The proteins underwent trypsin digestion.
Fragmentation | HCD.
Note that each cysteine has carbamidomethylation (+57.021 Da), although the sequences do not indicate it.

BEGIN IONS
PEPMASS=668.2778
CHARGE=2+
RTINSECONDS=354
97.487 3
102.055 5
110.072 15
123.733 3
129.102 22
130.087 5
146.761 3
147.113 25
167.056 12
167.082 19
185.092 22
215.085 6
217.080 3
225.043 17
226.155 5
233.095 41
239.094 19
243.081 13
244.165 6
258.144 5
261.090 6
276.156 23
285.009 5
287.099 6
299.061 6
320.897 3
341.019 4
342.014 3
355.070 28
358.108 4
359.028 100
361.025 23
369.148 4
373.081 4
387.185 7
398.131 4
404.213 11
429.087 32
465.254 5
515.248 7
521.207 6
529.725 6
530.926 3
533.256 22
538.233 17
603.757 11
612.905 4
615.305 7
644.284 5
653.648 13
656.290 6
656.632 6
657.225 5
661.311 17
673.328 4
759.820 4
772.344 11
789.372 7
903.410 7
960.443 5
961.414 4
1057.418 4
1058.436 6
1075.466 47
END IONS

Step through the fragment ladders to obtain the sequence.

Precursor neutral mass is 1334.541 Da (m/z 668.2778, charge state 2+).

The y series goes from the C-terminus, and its starting value is water plus a proton (19.018):
y1 147.113: +128.095 = K
y2 276.156: +129.043 = E
y3 404.213: +128.057 = Q
y4 533.256: +129.043 = E
y5 661.311: +128.055 = Q
y6 789.372: +128.061 = Q
y7 903.410: +114.038 = N
y8 960.443: +57.033 = G
y9 1075.466: +115.023 = possibly D
From the last y ion to the intact peptide (MH+): 260.08 = a mass that would fit E + M

Reading, N- to C-terminus: {260.08}{115.023}GNQQEQEK (unresolved stretches are given as masses).

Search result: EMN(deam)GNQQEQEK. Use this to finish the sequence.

260.08 = EM (calculated 260.083)
115.023 = N(deam) (calculated 115.027)
Calculated mass 1334.541 Da; observed 1334.541 Da.

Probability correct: 98%
Peak assignments: y_1 = 147.113; y_2 = 276.156; y_3 = 404.213; y_4 = 533.256; y_5 = 661.311; y_6 = 789.372; y_7 = 903.410; y_8 = 960.443; y_9 = 1075.466; y_9²⁺ = 538.233; y_10²⁺ = 603.757; b_2 = 261.090; y_1-H2O = 129.102; y_1-NH3 = 130.087; y_2-H2O = 258.144; y_3-NH3 = 387.185; y_4-H2O = 515.248; y_5-NH3 = 644.284; y_6-NH3 = 772.344; y_9-NH3 = 1058.436; y_9-NH3²⁺ = 529.725; b_2-H2O = 243.081; b_3-H2O = 358.108; b_6-H2O = 657.225; a_1 = 102.055; a_2 = 233.095; internal N(deam)GN = 287.099